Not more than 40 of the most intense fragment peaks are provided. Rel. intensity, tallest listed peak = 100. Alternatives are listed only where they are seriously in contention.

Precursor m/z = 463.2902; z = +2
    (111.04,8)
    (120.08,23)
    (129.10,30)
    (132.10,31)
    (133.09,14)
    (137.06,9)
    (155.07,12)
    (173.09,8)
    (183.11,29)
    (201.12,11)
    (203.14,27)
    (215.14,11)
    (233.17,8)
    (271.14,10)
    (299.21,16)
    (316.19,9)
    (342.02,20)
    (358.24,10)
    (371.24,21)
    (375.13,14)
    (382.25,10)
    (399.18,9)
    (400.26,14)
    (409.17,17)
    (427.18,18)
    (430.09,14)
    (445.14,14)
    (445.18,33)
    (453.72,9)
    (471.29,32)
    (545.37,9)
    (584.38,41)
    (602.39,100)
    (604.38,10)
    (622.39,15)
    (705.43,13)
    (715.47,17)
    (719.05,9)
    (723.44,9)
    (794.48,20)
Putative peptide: [-17.0265]-QIVKGLTAL
Est. probability: 98%
Lower-ranked matches: n/a
Modifications: cyclisation to pyroglutamate on the N-terminus
Formula: C43H76N10O12
Calculated mass: 924.5644 Da
Mass error: +1.5 ppm
Intensity explained: 40%
From protein: Regulatory-associated protein of mTOR (RPTOR, Q8N122)
Precursor neutral mass: 924.566 Da
Residues the ladder does not order: Q1-V3, K4-L6
Labelled peaks:
132.10: y1
203.14: y2
299.21: internal KGL
400.26: internal KGLT
584.38: y6-H2O
602.39: y6
604.38: b6-H2O
622.39: b6
705.43: b7-H2O
723.44: b7
794.48: b8

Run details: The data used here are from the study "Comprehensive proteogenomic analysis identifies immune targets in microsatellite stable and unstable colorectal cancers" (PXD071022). Sample source (organism): Homo sapiens. Experimental condition: material: primary tumor tissue (large intestine); clinical group: colorectal adenocarcinoma; extract: HLA class I peptides (W6/32 immunoprecipitation). Protease treatment was omitted before the peptides were measured. Instrument | Orbitrap Ascend.